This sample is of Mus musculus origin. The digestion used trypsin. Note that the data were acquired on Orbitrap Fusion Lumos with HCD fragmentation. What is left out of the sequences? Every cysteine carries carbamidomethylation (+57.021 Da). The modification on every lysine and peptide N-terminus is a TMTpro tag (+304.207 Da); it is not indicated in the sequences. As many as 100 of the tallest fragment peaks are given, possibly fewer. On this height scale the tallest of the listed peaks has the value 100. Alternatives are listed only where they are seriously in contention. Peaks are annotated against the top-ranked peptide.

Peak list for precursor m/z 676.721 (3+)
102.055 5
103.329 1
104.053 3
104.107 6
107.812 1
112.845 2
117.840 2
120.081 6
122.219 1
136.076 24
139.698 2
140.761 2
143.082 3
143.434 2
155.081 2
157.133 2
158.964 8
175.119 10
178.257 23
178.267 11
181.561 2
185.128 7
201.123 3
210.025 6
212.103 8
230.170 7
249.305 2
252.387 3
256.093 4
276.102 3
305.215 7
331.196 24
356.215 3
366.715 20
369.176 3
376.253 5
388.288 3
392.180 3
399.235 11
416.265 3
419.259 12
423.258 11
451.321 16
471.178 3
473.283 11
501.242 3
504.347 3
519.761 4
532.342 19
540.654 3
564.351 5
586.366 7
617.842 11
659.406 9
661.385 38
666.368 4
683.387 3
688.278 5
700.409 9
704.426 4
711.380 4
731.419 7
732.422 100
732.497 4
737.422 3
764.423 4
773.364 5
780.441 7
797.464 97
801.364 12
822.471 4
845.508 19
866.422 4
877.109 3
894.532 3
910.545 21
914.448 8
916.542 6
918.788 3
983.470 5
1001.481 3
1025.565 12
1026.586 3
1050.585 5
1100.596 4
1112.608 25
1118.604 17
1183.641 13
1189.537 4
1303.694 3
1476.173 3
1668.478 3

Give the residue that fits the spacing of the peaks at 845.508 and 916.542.
Delta = 71.034; match: alanine (A) (residue mass 71.037).

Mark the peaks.
175.12 is y1, 416.27 is y3, 473.28 is y4, 586.37 is y5, 700.41 is y6, 797.46 is y7, 399.24 is y7^2+, 910.55 is y8, 1025.57 is y9, 1112.61 is y10, 1183.64 is y11, 419.26 is b1, 532.34 is b2, 661.39 is b3, 732.42 is b4, 845.51 is b5, 916.54 is b6, 1118.60 is b8, 683.39 is y6-NH3, 780.44 is y7-NH3, 1100.60 is b8-H2O, 504.35 is a2, 704.43 is a4, 157.13 is int. AL-CO, 185.13 is int. AL, 212.10 is int. PN, 102.06 is imm E, 305.22 is whole tag

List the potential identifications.
1. NIEALASDLPNLGQLR (very strong, 99%)

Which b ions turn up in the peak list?
b1, b2, b3, b4, b5, b6 and b8.

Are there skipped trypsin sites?
Missed cleavages: none.

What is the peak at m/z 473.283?
The peak at m/z 473.283 is assigned to y4, which represents the last 4 residues (GQLR), charge 1+.